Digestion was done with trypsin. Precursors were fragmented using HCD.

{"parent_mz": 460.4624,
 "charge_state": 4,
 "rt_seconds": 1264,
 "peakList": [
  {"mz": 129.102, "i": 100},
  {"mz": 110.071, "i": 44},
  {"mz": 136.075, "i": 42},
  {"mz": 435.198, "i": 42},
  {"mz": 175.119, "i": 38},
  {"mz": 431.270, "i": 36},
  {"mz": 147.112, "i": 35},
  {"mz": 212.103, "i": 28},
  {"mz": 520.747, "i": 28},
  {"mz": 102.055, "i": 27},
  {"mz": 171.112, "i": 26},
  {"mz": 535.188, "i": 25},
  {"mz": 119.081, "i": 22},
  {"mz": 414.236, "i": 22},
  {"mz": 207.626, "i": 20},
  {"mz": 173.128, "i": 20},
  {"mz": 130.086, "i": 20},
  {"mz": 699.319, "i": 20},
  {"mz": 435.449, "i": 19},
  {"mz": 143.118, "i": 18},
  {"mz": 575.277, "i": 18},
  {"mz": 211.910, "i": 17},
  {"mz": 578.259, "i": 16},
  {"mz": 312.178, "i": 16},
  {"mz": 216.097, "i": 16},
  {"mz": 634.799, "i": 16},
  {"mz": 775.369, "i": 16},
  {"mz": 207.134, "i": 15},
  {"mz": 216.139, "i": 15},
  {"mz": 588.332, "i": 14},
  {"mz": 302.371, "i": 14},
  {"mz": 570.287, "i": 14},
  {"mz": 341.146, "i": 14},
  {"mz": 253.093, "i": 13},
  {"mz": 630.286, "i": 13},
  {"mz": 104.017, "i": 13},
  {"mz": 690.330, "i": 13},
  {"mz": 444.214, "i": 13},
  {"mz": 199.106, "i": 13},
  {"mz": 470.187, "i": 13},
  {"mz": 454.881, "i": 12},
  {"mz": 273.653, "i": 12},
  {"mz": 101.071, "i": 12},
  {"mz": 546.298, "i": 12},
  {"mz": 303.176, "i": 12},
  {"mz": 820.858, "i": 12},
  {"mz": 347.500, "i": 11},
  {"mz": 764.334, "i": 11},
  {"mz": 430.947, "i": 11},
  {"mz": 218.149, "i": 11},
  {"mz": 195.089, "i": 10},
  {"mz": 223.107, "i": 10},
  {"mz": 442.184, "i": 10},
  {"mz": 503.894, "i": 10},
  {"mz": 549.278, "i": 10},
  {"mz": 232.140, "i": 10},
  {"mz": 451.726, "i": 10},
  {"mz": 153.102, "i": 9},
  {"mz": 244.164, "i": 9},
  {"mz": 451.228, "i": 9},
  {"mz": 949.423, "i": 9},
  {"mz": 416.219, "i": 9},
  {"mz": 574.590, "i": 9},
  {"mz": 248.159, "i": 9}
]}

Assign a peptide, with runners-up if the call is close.
TPNEEIDHQNDDQRK
Match probability: 99%
Close rivals: nothing close

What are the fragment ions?
147.112 (y1) | 431.270 (y3) | 216.139 (y3++) | 546.298 (y4) | 273.653 (y4++) | 775.369 (y6) | 520.747 (y8++) | 347.500 (y8+++) | 578.259 (y9++) | 634.799 (y10++) | 699.319 (y11++) | 820.858 (y13++) | 435.198 (y14++++) | 199.106 (b2) | 442.184 (b4) | 129.102 (y1-H2O) | 130.086 (y1-NH3) | 207.626 (y3-NH3++) | 171.112 (a2) | 341.146 (int PNE) | 470.187 (int PNEE) | 101.071 (immonium Q) | 102.055 (immonium E) | 110.071 (immonium H) | 435.449 (y14++++ isotope)